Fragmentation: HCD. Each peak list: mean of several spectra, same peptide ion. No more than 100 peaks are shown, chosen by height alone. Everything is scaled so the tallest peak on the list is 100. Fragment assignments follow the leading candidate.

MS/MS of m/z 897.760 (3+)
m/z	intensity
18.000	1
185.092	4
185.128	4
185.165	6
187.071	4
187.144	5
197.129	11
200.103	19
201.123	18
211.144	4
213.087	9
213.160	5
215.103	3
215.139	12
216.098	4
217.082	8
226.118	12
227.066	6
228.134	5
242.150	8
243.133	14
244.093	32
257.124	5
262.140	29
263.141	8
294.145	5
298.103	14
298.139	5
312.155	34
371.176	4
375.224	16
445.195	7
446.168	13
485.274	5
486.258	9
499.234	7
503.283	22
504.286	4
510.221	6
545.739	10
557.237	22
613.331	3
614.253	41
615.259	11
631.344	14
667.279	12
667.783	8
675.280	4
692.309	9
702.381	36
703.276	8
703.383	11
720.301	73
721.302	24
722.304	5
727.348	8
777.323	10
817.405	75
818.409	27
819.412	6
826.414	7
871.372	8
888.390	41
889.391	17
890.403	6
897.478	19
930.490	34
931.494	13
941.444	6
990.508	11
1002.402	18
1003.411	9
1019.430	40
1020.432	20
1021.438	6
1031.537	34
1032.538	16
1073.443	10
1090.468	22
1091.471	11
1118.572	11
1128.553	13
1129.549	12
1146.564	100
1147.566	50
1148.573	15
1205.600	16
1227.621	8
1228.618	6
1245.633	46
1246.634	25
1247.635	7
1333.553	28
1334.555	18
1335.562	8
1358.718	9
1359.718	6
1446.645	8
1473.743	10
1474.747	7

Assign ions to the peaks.
262.140 -> y2 +DK, 375.224 -> y3 +I, 503.283 -> y4 +Q, 631.344 -> y5 +Q, 702.381 -> y6 +A, 817.405 -> y7 +D, 930.490 -> y8 +L, 1031.537 -> y9 +T, 1146.564 -> y10 +D, 1245.633 -> y11 +V, 1358.718 -> y12 +L, 1473.743 -> y13 +D, 213.087 -> b2 +DP, 312.155 -> b3 +V, 557.237 -> b5 +MN, 720.301 -> b6 +Y, 888.390 -> b8 +PA, 1019.430 -> b9 +M, 1090.468 -> b10 +A, 1333.553 -> b12 +QD, 1446.645 -> b13 +L, 485.274 -> y4-H2O, 486.258 -> y4-NH3, 613.331 -> y5-H2O, 1128.553 -> y10-H2O, 1227.621 -> y11-H2O, 294.145 -> b3-H2O, 703.276 -> b6-NH3, 871.372 -> b8-NH3, 1002.402 -> b9-NH3, 1073.443 -> b10-NH3, 185.092 -> a2, 692.309 -> a6, 185.165 -> LV-CO internal, 187.071 -> DA internal, 187.144 -> TL-CO internal, 197.129 -> PV internal, 200.103 -> AQ internal, 213.160 -> LV internal, 215.103 -> VD internal, 215.139 -> TL internal, 216.098 -> QD-CO internal, 217.082 -> DT internal, 242.150 -> QI internal, 244.093 -> QD internal, 257.124 -> QQ internal, 371.176 -> PAMA internal, 445.195 -> DTLD internal, 446.168 -> MAQD internal, 499.234 -> PAMAQ internal, 614.253 -> PAMAQD internal, 263.141 -> y2 M+1, 504.286 -> y4 M+1, 615.259 -> PAMAQD internal M+1, 703.383 -> y6 M+1, 721.302 -> b6 M+1, 722.304 -> b6 M+2, 818.409 -> y7 M+1, 819.412 -> y7 M+2, 889.391 -> b8 M+1, 890.403 -> b8 M+2, 931.494 -> y8 M+1, 1003.411 -> b9-NH3 M+1, 1020.432 -> b9 M+1, 1021.438 -> b9 M+2, 1032.538 -> y9 M+1, 1091.471 -> b10 M+1, 1129.549 -> y10-H2O M+1, 1147.566 -> y10 M+1, 1148.573 -> y10 M+2, 1228.618 -> y11-H2O M+1, 1246.634 -> y11 M+1, 1247.635 -> y11 M+2, 1334.555 -> b12 M+1, 1335.562 -> b12 M+2, 1359.718 -> y12 M+1, 1474.747 -> y13 M+1

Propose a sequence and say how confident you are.
DPVMNYPAMAQDLVDTLDAQQIDK (very high, 99%)

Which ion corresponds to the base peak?
The annotation at m/z 1146.564 is y10, which stands for the last 10 residues (DTLDAQQIDK), charge 1+.

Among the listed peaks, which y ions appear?
y2, y3, y4, y5, y6, y7, y8, y9, y10, y11, y12 and y13.

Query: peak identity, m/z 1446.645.
The peak at m/z 1446.645 belongs to b13, i.e. the first 13 residues (DPVMNYPAMAQDL), charge 1+.

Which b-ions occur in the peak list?
b2, b3, b5, b6, b8, b9, b10, b12 and b13.